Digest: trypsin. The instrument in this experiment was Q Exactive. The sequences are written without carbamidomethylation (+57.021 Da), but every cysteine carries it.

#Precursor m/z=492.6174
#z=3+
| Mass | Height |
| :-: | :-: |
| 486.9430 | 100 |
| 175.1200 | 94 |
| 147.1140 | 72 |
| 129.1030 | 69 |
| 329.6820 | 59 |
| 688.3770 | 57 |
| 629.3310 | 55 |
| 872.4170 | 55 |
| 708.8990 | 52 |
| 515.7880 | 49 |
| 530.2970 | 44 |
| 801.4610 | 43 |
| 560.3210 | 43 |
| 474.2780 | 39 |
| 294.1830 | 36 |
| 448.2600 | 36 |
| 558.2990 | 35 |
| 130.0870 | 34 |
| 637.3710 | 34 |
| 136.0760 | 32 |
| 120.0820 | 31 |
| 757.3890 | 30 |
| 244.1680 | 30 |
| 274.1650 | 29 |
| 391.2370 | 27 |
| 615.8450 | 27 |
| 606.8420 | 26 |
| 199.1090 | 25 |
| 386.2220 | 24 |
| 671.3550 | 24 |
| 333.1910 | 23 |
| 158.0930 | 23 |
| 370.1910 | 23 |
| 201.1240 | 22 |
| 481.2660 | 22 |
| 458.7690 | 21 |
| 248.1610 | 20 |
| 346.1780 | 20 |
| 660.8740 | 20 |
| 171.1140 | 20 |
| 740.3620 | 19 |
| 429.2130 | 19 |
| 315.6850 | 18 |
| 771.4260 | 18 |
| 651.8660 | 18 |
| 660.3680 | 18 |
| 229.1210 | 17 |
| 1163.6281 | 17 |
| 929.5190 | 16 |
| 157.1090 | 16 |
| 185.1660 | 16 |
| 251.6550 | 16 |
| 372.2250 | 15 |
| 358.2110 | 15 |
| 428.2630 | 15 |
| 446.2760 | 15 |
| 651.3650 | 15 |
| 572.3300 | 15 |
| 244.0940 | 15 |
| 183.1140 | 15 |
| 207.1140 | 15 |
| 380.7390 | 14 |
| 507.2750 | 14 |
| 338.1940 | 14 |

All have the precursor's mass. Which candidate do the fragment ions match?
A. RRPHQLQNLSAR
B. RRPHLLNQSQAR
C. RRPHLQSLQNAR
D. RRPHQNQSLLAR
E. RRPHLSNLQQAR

Best fit: A
Match counts for b and y ions: 17 for A, 8 for B, 9 for C, 10 for D and 8 for E.

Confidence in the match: high
Peak annotations:
- 157.1090: b2++
- 158.0930: y1-NH3
- 175.1200: y1
- 183.1140: internal LS-H2O
- 201.1240: internal LS
- 274.1650: b4++
- 329.6820: b5-NH3++
- 333.1910: y3
- 338.1940: b5++
- 386.2220: b6-NH3++
- 428.2630: y4-H2O
- 446.2760: y4
- 458.7690: b7++
- 486.9430: p-NH3+++
- 507.2750: b8-NH3++
- 515.7880: b8++
- 530.2970: b4-NH3
- 560.3210: y5
- 572.3300: b9++
- 606.8420: b10-H2O++
- 615.8450: b10++
- 651.3650: b11++
- 651.8660: y11-NH3++
- 660.3680: y11++
- 660.8740: y11++ M+1
- 671.3550: y6-NH3
- 688.3770: y6
- 801.4610: y7
- 929.5190: y8
- 1163.6281: y10